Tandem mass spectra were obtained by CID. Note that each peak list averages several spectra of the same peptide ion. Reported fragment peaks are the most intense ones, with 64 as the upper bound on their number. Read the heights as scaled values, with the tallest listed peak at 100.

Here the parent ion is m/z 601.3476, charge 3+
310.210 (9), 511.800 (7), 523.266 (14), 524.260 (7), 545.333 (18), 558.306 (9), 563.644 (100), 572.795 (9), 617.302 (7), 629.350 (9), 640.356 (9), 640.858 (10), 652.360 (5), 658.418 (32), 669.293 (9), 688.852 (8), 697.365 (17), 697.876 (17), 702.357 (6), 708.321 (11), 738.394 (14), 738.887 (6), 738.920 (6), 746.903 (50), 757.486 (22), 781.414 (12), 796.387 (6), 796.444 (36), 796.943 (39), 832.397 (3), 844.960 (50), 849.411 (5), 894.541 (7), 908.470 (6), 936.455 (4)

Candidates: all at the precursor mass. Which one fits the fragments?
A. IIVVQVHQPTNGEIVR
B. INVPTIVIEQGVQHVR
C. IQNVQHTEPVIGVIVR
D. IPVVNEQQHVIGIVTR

Choice D, IPVVNEQQHVIGIVTR. The b and y ion matches total 2 for A, 2 for B, 2 for C and 16 for D.

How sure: 99%
Fragment assignments: {"b3": 310.21, "y9(2+)": 511.80, "b9(2+)": 523.27, "y5": 545.33, "y15(3+)": 563.64, "b10(2+)": 572.80, "b11(2+)": 629.35, "y11(2+)": 640.36, "y11(2+) iso1": 640.86, "b6": 652.36, "y6": 658.42, "y12-NH3(2+)": 688.85, "y12(2+)": 697.37, "y12(2+) iso1": 697.88, "y13-NH3(2+)": 738.39, "y13-NH3(2+) iso1": 738.89, "y13(2+)": 746.90, "y7": 757.49, "y14(2+)": 796.44, "y14(2+) iso1": 796.94, "y15(2+)": 844.96, "y8": 894.54, "b8": 908.47}